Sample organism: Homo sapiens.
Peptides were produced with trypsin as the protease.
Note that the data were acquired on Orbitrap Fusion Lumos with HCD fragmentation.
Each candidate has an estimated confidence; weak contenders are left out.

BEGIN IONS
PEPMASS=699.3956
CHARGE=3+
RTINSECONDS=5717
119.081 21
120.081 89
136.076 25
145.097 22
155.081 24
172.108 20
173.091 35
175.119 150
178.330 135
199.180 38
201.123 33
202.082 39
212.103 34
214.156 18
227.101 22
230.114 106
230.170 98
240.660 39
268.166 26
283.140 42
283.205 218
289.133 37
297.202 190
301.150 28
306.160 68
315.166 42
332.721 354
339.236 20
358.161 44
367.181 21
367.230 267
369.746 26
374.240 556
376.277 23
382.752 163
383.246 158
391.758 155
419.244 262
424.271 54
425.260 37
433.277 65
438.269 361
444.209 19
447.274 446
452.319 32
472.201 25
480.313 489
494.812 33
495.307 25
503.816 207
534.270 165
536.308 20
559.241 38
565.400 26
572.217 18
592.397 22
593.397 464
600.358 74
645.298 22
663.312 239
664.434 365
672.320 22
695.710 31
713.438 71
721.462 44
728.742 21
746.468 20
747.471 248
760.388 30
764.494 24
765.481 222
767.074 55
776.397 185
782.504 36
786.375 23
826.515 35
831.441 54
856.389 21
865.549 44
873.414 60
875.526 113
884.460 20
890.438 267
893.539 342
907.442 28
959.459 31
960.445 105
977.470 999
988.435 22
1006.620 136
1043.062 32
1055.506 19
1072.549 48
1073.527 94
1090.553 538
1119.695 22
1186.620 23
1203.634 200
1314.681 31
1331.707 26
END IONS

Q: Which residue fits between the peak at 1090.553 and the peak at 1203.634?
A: That is a gap of 113.081, so it matches leucine or isoleucine (L/I) (residue mass 113.084).

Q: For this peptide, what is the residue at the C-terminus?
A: Arginine (R).

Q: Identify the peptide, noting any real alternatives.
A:
1. (tmt)-HLIATQLLSNLEDIMR (99%)

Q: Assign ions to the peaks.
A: 977.470: y8+, 374.240: b5-H2O++, 1090.553: y9+, 480.313: b2+, 593.397: b3+, 447.274: b6++, 664.434: b4+, 438.269: b6-H2O++, 332.721: b4++, 893.539: b6+, 890.438: y7+, 367.230: b1+, 419.244: y3+, 747.471: b5-H2O+, 663.312: y5+, 765.481: b5+, 503.816: b7++, 1203.634: y10+, 297.202: b3++, 776.397: y6+, 534.270: y4+, 383.246: b5++, 175.119: y1+, 1006.620: b7+, 875.526: b6-H2O+, 230.114: int(TQ), 960.445: y8-NH3+, 230.170: intact tag, 1073.527: y9-NH3+, 306.160: y2+, 873.414: y7-NH3+, 1072.549: y9-H2O+, 865.549: a6+, 358.161: int(LED), 283.140: int(ATQ-H2O), 315.166: int(LSN), 240.660: b2++, 202.082: int(SN), 289.133: y2-NH3+, 173.091: int(AT), 212.103: int(TQ-H2O), 201.123: int(LS), 494.812: b7-H2O++, 452.319: a2+, 959.459: y8-H2O+, 1314.681: y11-NH3+, 301.150: int(ATQ), 1331.707: y11+, 565.400: a3+, 495.307: b7-NH3++, 472.201: int(NLED), 155.081: int(AT-H2O), 1186.620: y10-NH3+, 145.097: int(AT-CO), 645.298: y5-H2O+, 339.236: a1+, 444.209: int(SNLE)